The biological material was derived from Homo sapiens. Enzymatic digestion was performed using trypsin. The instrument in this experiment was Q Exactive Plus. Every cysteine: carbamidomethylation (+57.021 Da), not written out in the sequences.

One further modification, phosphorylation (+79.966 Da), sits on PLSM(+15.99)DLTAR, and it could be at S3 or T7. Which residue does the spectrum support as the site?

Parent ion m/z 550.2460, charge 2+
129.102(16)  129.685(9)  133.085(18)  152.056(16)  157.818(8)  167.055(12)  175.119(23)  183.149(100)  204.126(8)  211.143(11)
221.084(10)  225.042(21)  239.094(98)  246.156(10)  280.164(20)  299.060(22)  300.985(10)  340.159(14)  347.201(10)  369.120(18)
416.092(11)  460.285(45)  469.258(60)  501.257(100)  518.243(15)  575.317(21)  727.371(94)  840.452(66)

So it is S3: PLS(+79.97)M(+15.99)DLTAR. ion(s): y_3 at 347.201, y_4 at 460.285 and y_5 at 575.317 | fits: S3 | does not fit: T7.

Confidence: 0.99
Peak assignments:
ion	m/z
y_1	175.119
a_2	183.149
b_2	211.143
y_2	246.156
b_3-H3PO4	280.164
y_3	347.201
y_4	460.285
parent-H3PO4++	501.257
parent-CH4SO++	518.243
y_5	575.317